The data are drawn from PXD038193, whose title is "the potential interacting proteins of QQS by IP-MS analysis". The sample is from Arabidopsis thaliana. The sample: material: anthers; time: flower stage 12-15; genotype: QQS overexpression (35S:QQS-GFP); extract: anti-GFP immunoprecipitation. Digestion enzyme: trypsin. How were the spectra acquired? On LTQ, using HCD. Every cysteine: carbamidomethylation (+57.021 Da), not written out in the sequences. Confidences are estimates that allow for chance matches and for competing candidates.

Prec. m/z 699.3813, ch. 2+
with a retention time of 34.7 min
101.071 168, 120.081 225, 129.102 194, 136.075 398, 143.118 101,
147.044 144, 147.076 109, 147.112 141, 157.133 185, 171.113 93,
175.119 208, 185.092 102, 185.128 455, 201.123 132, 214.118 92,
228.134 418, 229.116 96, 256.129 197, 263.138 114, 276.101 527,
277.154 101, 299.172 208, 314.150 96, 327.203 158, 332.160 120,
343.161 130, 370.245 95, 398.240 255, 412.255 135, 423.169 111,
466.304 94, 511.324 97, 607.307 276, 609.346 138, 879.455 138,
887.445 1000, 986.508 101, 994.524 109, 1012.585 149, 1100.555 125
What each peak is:
* 147.112 = y1 +K
* 887.445 = y8
* 986.508 = y9 +V
* 1100.555 = y10 +N
* 185.128 = b2 +IA
* 412.255 = b4 +LN
* 511.324 = b5 +V
* 129.102 = y1-H2O
* 201.123 = y2-NH3
* 157.133 = a2
* 299.172 = internal-ALN
* 327.203 = internal-LNV
* 398.240 = internal-ALNV
* 101.071 = Q immonium
Best match: IALNVPDSEQLAK (80%)
Neutral mass: 1396.748 Da